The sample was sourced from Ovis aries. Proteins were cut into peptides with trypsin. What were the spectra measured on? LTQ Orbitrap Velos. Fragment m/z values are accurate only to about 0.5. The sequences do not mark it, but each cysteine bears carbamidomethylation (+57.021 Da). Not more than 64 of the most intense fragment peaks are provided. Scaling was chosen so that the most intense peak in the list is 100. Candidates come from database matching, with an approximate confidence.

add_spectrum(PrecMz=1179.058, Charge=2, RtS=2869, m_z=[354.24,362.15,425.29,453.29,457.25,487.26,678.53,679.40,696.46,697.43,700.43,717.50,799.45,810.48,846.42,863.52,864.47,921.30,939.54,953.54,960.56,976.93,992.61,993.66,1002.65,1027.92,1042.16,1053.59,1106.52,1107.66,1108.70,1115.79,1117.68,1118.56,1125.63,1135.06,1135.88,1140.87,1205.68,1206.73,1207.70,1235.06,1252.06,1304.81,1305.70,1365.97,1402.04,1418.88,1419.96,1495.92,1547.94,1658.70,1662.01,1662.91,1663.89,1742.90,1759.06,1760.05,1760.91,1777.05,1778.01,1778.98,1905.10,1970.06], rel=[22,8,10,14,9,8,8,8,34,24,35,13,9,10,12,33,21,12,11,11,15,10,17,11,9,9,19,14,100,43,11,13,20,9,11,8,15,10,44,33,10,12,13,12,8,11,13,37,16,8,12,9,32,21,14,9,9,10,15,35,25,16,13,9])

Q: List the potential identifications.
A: [-17.0265]-QNQVKDNENVVNEYSSHLEK
How sure: 0.99

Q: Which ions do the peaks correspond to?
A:
1106.52: y9
1205.68: y10
1107.66: y9 M+1
1418.88: y12
1777.05: y15
700.43: y6
696.46: b6
1206.73: y10 M+1
863.52: y7
1662.01: y14
1778.01: y15 M+1
354.24: b3
864.47: y7 M+1
1662.91: y14 M+1
992.61: y8
1419.96: y12 M+1
453.29: b4
1053.59: b9
1905.10: y16
846.42: y7-17
1304.81: y11
1547.94: y13
939.54: b8
993.66: y8 M+1
810.48: b7
425.29: a4
1002.65: y17^2
1305.70: y11 M+1
678.53: b6-18

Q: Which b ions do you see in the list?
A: b3, b4, b6, b7, b8 and b9.

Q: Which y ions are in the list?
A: y6, y7, y8, y9, y10, y11, y12, y13, y14, y15, y16 and y17.